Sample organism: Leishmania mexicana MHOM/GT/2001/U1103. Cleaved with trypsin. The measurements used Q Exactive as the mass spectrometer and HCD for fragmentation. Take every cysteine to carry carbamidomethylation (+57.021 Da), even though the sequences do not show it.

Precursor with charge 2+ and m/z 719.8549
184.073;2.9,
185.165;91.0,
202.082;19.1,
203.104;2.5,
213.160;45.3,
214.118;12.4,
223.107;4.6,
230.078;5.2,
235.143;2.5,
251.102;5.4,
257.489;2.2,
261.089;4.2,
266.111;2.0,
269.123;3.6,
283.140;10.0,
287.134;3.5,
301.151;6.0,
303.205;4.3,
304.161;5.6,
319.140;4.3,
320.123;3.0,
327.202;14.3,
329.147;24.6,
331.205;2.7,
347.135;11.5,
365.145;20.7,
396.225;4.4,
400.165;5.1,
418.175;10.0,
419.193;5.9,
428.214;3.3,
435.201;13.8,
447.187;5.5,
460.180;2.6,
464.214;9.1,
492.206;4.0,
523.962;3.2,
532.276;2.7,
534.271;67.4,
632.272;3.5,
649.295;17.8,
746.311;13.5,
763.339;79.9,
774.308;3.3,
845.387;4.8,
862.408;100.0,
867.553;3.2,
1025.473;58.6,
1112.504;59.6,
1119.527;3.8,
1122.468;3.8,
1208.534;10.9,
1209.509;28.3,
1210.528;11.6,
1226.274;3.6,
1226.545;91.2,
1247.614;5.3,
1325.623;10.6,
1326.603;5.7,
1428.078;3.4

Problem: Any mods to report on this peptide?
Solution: Modifications to report: none.

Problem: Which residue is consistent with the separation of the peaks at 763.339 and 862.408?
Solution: The interval measures 99.069 and matches valine (V), residue mass 99.068.

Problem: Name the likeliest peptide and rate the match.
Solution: {"IVNSYVNDVMER": 0.99}

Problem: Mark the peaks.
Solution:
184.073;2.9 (internal NS-H2O),
185.165;91.0 (a2),
202.082;19.1 (internal NS),
203.104;2.5 (n/a),
213.160;45.3 (b2),
214.118;12.4 (internal VN),
223.107;4.6 (internal SY-CO),
230.078;5.2 (internal ND),
235.143;2.5 (n/a),
251.102;5.4 (internal SY),
257.489;2.2 (n/a),
261.089;4.2 (internal ME),
266.111;2.0 (n/a),
269.123;3.6 (n/a),
283.140;10.0 (internal VNS-H2O),
287.134;3.5 (y2-NH3),
301.151;6.0 (internal VNS),
303.205;4.3 (n/a),
304.161;5.6 (y2),
319.140;4.3 (n/a),
320.123;3.0 (n/a),
327.202;14.3 (b3),
329.147;24.6 (internal VND),
331.205;2.7 (n/a),
347.135;11.5 (internal NSY-H2O),
365.145;20.7 (internal NSY),
396.225;4.4 (b4-H2O),
400.165;5.1 (n/a),
418.175;10.0 (y3-NH3),
419.193;5.9 (n/a),
428.214;3.3 (internal VNDV),
435.201;13.8 (y3),
447.187;5.5 (n/a),
460.180;2.6 (n/a),
464.214;9.1 (internal VNSY),
492.206;4.0 (internal YVND),
523.962;3.2 (n/a),
532.276;2.7 (n/a),
534.271;67.4 (y4),
632.272;3.5 (y5-NH3),
649.295;17.8 (y5),
746.311;13.5 (y6-NH3),
763.339;79.9 (y6),
774.308;3.3 (n/a),
845.387;4.8 (y7-NH3),
862.408;100.0 (y7),
867.553;3.2 (n/a),
1025.473;58.6 (y8),
1112.504;59.6 (y9),
1119.527;3.8 (n/a),
1122.468;3.8 (n/a),
1208.534;10.9 (y10-H2O),
1209.509;28.3 (y10-NH3),
1210.528;11.6 (n/a),
1226.274;3.6 (n/a),
1226.545;91.2 (y10),
1247.614;5.3 (n/a),
1325.623;10.6 (y11),
1326.603;5.7 (n/a),
1428.078;3.4 (n/a)

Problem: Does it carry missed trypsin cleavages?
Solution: Missed cleavages: none.

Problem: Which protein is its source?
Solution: Histone H2B (LMXM_09_1340, E9AMY6), residues 45 to 56; it is shared, with other genes numbering 2.

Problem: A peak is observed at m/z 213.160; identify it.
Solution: m/z 213.160 is due to b2, that is, the first 2 residues (IV), charge 1+.

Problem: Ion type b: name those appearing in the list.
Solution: b2 and b3.